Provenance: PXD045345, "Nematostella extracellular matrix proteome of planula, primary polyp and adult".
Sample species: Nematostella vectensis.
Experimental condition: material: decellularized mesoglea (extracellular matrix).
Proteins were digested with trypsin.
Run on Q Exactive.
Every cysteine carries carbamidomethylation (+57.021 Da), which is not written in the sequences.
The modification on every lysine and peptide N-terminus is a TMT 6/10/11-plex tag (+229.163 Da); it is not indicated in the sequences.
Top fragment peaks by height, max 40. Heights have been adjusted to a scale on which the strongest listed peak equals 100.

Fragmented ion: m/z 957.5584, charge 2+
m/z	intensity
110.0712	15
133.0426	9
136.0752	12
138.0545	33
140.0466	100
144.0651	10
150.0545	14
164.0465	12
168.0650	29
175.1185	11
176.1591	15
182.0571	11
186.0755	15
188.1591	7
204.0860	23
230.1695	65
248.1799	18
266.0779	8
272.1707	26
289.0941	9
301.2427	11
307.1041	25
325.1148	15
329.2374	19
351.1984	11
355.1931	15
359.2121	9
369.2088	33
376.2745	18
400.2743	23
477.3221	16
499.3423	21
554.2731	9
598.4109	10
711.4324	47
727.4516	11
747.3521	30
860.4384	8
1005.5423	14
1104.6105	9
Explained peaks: y1 (376.27), y2 (477.32), y4 (711.43), b1 (329.24), b2 (400.27), b3 (499.34), b4 (598.41), b5 (727.45), b7 (1005.54), b8 (1104.61), a1 (301.24), Imm-H (110.07), Imm-Y (136.08), tag ion (230.17)
Ranking:
* VAVVEYDVVPHTK - confident, 99%
Calculated mass: 1913.1028 Da
Share of listed intensity explained: 36%
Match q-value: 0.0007
Protein match: VWFA domain-containing protein (NEMVEDRAFT_v1g242423, A7S2L7)
Protein positions: 250-262